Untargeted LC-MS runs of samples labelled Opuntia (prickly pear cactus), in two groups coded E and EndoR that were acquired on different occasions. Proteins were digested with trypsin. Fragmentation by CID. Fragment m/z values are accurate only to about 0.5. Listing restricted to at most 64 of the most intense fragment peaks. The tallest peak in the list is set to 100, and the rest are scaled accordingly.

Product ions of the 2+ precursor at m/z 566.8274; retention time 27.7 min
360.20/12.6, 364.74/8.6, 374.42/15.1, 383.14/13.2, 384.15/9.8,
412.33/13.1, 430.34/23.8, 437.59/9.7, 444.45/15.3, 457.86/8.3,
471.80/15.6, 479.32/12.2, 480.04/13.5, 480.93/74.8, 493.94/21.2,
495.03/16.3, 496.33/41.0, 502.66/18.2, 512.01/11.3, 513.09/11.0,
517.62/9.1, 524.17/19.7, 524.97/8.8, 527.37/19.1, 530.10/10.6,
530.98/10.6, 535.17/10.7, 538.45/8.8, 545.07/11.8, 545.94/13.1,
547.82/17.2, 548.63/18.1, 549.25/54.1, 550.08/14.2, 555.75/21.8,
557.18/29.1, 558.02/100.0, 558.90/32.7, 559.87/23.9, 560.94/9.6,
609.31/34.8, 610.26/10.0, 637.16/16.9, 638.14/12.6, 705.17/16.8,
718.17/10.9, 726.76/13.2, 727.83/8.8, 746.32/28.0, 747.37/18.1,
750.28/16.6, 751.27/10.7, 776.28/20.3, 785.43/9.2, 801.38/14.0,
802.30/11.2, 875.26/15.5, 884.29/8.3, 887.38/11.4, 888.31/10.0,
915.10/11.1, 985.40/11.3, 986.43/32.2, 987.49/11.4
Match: GDTLHIIHVK
Assignment confidence: very high
Formula: C51H85N15O14
Calculated mass: 1131.6400 Da
Cleavages seen: 8 of 9
Measured neutral mass: 1131.640 Da
Residues whose order the peaks leave open: G1-D2
Interpreted peaks: 383.14 (y3), 430.34 (y7++), 480.93 (y8++), 496.33 (y4), 524.17 (b5), 558.02 (parent-H2O++), 609.31 (y5), 610.26 (y5 isotope), 637.16 (b6), 746.32 (y6), 750.28 (b7), 887.38 (b8), 986.43 (b9), 987.49 (b9 isotope)